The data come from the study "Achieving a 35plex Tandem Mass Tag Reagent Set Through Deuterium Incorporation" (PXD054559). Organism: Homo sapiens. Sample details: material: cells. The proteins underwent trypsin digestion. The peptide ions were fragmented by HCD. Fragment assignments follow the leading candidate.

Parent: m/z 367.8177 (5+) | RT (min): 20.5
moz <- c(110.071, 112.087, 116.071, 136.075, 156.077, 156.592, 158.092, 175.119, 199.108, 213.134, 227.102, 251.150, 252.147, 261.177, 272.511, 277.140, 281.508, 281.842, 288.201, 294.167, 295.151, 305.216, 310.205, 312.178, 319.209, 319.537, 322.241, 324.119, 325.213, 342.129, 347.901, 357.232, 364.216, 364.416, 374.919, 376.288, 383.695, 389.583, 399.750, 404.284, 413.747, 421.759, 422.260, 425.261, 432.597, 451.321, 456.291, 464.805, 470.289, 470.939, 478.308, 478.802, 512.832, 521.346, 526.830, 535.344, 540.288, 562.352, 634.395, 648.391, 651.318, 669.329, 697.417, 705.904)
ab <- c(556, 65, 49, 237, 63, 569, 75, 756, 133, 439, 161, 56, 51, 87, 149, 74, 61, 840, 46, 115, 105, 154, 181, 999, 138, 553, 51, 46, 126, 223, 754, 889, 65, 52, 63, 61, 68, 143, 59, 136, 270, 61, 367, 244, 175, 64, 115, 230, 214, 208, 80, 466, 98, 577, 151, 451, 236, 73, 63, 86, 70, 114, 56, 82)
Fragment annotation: y1 at 175.12; y2 at 312.18; y2++ at 156.59; y3 at 425.26; y3++ at 213.13; y4 at 540.29; y5 at 669.33; y6++ at 383.70; b4++ at 422.26; b4+++ at 281.84; b5++ at 478.80; b5+++ at 319.54; b6++ at 535.34; b6+++ at 357.23; b7+++ at 389.58; b8++ at 648.39; b8+++ at 432.60; b9++ at 705.90; b9+++ at 470.94; y1-NH3 at 158.09; y2-H2O at 294.17; y2-NH3 at 295.15; y5-H2O at 651.32; b4-NH3++ at 413.75; b5-NH3++ at 470.29; b6-NH3++ at 526.83; parent-H2O^5 at 364.22; parent-NH3^5 at 364.42; internal PE-CO at 199.11; internal PE at 227.10; internal LH at 251.15; internal PED-H2O at 324.12; internal PED at 342.13; H immonium at 110.07; R-NH3 immonium at 112.09; tag ion at 305.22
Proposed peptide: [TMTpro]-RRPELIPEDLHR (confident, 99%)
Mods: a TMTpro tag on the N-terminus | Elemental formula: C74[13C]7H136N24[15N]2O22 | Calculated monoisotopic mass: 1834.0498 Da | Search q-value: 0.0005 | Protein: Rho guanine nucleotide exchange factor 12 (ARHGEF12, Q9NZN5) | Neutral mass: 1834.052 Da | Order not shown by the fragments: R1-E4